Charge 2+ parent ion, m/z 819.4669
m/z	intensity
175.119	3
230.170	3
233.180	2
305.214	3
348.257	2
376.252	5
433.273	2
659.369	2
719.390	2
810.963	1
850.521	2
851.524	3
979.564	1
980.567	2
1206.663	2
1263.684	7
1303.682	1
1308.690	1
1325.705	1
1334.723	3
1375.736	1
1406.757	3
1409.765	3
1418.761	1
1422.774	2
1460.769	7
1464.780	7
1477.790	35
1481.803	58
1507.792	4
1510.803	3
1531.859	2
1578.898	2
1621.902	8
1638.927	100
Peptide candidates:
1. (tmtpro)-AGPEEGWK(tmtpro)R: 0.90
Modifications: a TMTpro tag on the N-terminus and a TMTpro tag on K8 | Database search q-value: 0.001 | Source protein: Titin (TTN, A0A9F5I8Y1) | Location: 17835-17843 | Species: Python bivittatus | Observed mass: 1636.919 Da | Residues the ladder does not order: P3-E4, G6-K8
Peaks accounted for: y1 (175.119), tag ion (305.214), a1 (348.257), b1 (376.252), b2 (433.273), b4 (659.369), y4 (850.521), y5 (979.564)

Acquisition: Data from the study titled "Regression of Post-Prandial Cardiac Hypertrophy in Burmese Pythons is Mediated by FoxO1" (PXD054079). The sample was sourced from Python bivittatus. Sample conditions: material: heart ventricle tissue; mixed: pooled feeding timepoints (TMT multiplex). The proteins underwent trypsin digestion. Spectrometer: Q Exactive HF-X. Fragment m/z values are singly charged equivalents where a charge could be assigned, and as recorded otherwise.